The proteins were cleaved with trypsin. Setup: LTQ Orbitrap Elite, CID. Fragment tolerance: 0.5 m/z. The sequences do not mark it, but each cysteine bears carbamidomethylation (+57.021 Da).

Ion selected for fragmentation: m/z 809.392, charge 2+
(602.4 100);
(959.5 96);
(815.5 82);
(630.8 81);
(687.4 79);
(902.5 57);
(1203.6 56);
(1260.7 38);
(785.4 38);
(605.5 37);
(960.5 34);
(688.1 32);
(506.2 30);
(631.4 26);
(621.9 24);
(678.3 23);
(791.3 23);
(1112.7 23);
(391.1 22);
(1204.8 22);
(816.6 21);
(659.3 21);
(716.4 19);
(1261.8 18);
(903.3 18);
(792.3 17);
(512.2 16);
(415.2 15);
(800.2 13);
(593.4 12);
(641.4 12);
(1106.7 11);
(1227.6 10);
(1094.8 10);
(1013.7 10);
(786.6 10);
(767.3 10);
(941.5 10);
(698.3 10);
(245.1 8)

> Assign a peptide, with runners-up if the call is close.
{"DELGPFGSPIVDSER": "99%"}

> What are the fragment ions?
391.1	y3
506.2	y4
605.5	y5
815.5	y7
902.5	y8
959.5	y9
1106.7	y10
1203.6	y11
602.4	y11++
1260.7	y12
630.8	y12++
687.4	y13++
245.1	b2
415.2	b4
512.2	b5
659.3	b6
716.4	b7
1112.7	b11
1227.6	b12
941.5	y9-H2O
593.4	y11-H2O++
621.9	y12-H2O++
678.3	y13-H2O++
641.4	b6-H2O
698.3	b7-H2O
785.4	b8-H2O
816.6	y7 13C
903.3	y8 13C
960.5	y9 13C
1204.8	y11 13C
1261.8	y12 13C

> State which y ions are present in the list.
y3, y4, y5, y7, y8, y9, y10, y11, y12 and y13.